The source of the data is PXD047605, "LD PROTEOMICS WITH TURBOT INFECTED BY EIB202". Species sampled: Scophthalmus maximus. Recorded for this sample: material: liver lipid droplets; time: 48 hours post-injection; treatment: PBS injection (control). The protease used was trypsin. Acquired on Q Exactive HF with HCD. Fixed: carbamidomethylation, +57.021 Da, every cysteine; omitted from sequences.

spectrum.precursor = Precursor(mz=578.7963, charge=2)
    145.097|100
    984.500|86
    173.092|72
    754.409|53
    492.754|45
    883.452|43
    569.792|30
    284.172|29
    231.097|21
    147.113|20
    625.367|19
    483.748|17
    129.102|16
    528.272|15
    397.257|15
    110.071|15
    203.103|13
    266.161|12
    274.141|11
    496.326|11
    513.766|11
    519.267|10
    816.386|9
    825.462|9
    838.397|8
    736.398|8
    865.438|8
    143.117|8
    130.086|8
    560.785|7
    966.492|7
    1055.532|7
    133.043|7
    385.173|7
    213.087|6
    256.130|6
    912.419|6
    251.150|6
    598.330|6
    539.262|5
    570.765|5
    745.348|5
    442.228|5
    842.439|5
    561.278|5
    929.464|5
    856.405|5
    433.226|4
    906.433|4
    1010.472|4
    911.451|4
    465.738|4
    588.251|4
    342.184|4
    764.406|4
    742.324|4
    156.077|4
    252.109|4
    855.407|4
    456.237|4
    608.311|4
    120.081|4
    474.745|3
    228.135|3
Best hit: TATEEEVLHK (99%)
Modified residues: none
Elemental formula: C49H81N13O19
Calculated monoisotopic mass: 1155.5772 Da
Share of listed intensity explained: 82%
Bond coverage: 9 of 9
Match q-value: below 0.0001
Residues whose order the peaks leave open: none
Peak assignments: imm. H (110.07) | y1-H2O (129.10) | y1-NH3 (130.09) | a2 (145.10) | y1 (147.11) | b2 (173.09) | int TE-CO (203.10) | int TE-H2O (213.09) | int TE (231.10) | int LH (251.15) | b3-H2O (256.13) | y2-H2O (266.16) | b3 (274.14) | y2 (284.17) | b4-H2O (385.17) | y3 (397.26) | y7-H2O(2+) (433.23) | y7(2+) (442.23) | y8-H2O(2+) (483.75) | y8(2+) (492.75) | y4 (496.33) | y9-H2O(2+) (519.27) | y9(2+) (528.27) | prec-H2O(2+) (569.79) | y5 (625.37) | y6-H2O (736.40) | b7-H2O (742.32) | y6 (754.41) | b8-H2O (855.41) | y7-H2O (865.44) | y7 (883.45) | y8-H2O (966.49) | y8 (984.50) | b9 (1010.47) | y9 (1055.53)